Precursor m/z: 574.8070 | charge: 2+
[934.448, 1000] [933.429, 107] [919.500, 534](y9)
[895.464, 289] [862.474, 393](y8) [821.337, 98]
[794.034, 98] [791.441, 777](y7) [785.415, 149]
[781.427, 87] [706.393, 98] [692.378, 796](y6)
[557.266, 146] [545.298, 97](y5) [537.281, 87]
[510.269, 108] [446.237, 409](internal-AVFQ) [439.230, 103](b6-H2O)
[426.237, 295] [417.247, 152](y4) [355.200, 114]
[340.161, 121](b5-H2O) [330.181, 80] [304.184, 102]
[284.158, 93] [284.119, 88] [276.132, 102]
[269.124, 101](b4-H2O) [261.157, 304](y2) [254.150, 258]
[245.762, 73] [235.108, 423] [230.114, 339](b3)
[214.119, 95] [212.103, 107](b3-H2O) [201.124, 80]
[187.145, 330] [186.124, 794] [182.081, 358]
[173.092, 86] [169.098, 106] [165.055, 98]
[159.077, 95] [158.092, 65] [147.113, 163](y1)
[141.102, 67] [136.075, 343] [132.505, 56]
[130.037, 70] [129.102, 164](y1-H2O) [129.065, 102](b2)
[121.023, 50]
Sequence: GATGAVFQGVNK
Posterior probability: 99%
Modified residues: none
Elemental formula: C50H81N15O16
Error: +0.8 ppm
Share of listed intensity explained: 41%
Cleavages seen: 9 of 11
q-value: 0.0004
Neutral mass: 1147.599 Da
Residues the ladder does not order: G1-A2, G9-V10

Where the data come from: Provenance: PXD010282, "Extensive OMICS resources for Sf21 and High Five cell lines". The study's record names Spodoptera frugiperda and Trichoplusia ni. Sample details: strain: High Five; material: cells; extract: tryptic peptides, high pH reversed-phase prefractionated; method: MaxQuant Andromeda peak list, HCD FTMS. Digestion was done with trypsin. Fragment peaks have been charge-reduced to 1+ wherever their charge could be determined.